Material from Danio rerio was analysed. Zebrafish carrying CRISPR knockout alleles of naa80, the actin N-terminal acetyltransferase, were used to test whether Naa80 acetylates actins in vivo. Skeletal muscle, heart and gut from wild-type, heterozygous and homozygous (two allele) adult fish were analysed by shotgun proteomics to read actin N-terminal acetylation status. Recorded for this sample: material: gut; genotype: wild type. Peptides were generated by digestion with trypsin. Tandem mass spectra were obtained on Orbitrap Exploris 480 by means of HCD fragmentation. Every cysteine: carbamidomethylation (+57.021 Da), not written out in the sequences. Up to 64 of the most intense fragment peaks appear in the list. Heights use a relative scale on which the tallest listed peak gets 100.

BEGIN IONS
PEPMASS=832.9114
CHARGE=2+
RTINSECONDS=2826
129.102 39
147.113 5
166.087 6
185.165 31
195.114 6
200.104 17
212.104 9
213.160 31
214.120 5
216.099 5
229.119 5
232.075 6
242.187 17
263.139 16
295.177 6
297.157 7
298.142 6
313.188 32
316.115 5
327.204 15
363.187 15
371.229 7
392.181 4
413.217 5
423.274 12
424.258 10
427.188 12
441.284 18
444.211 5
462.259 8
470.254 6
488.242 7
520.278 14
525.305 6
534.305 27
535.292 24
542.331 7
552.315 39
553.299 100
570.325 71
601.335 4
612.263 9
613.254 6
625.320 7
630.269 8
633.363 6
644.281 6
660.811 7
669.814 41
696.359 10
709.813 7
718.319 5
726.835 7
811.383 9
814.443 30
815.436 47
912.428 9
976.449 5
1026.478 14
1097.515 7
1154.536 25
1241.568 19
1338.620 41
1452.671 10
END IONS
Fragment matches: 129.10: y1-H2O+, 147.11: y1+, 185.17: a2+, 213.16: b2+, 216.10: int(SGA), 327.20: b3+, 363.19: y3+, 424.26: b4+, 462.26: y4+, 625.32: y5+, 660.81: y13-H2O++, 669.81: y13++, 696.36: y6+, 718.32: y14-NH3++, 726.84: y14++, 811.38: y7+, 912.43: y8+, 1026.48: y9+, 1097.52: y10+, 1154.54: y11+, 1241.57: y12+, 1338.62: y13+, 1452.67: y14+
Putative peptide: IVNPSGANTDAYVTDK, 99%
Modifications: none
Chemical formula: C71H113N19O27
Error: +1.8 ppm
Explained intensity: 37%
Bond coverage: 13 of 15
Protein match: Filamin-C isoform X1 (flncb, A0AC58J9J5)
Position in protein: 1342-1357
Species: Danio rerio
Neutral mass: 1663.808 Da
Order not shown by the fragments: I1-V2, T14-D15